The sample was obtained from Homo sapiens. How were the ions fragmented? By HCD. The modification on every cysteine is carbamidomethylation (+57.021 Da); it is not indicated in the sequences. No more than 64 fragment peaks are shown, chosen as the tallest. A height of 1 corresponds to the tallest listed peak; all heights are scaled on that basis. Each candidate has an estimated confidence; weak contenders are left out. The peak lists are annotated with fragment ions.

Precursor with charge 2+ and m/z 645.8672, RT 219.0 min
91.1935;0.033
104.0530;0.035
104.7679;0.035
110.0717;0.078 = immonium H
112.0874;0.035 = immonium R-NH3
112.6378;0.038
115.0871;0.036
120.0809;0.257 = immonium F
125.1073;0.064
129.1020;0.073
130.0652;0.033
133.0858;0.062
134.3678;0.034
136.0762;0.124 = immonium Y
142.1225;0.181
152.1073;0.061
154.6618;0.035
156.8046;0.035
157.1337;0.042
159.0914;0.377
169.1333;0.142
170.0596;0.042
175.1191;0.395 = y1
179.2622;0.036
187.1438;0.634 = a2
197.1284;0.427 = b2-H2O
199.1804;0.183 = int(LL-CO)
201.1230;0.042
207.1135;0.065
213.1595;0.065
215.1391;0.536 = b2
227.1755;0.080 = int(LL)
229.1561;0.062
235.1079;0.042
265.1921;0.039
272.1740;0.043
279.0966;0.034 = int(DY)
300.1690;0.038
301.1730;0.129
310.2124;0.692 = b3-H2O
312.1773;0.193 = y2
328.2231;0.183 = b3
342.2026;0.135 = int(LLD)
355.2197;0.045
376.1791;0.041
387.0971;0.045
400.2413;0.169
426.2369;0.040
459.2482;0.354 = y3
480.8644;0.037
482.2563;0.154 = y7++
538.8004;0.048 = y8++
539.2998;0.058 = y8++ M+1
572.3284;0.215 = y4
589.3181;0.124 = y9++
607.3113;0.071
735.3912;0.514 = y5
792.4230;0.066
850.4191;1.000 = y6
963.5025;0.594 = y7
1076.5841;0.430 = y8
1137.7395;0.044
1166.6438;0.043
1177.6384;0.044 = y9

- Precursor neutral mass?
  1289.720 Da = 2 × (m/z − 1.00728).

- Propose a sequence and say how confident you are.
  LTLLDYLFHR (confident)